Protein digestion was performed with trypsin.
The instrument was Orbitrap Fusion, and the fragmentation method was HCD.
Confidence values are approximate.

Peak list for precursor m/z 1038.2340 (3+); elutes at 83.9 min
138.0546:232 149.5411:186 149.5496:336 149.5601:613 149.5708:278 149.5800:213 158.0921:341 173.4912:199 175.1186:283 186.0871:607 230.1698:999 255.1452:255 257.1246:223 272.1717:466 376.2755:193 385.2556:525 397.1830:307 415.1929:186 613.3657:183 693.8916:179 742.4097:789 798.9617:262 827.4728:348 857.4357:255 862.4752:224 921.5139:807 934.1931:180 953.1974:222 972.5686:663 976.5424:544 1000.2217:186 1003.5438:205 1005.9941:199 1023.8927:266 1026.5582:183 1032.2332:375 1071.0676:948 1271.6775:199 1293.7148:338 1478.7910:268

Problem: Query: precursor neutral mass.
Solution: A neutral mass of 3111.680 Da follows from (m/z − 1.00728) × 3.

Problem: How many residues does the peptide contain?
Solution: 26 amino acid residues.

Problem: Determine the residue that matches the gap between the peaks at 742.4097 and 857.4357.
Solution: That is a gap of 115.0260, so it matches aspartate (D) (residue mass 115.0269).

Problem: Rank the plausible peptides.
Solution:
  NAAGTISK[TMT6plex]PSDSTGPITAK[TMT6plex]DEVELPR, probability 0.99

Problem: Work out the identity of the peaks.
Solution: y1 at 175.1186; y2 at 272.1717; y3 at 385.2556; y5 at 613.3657; y6 at 742.4097; y7 at 857.4357; y10(2+) at 693.8916; y12(2+) at 798.9617; y13(2+) at 827.4728; y15(2+) at 921.5139; y18(2+) at 1071.0676; y24(3+) at 976.5424; y25(3+) at 1000.2217; b2 at 186.0871; b3 at 257.1246; b5 at 415.1929; b8 at 972.5686; b11 at 1271.6775; y2-NH3 at 255.1452; b5-H2O at 397.1830; a2 at 158.0921; parent-H2O(3+) at 1032.2332; cleaved tag at 230.1698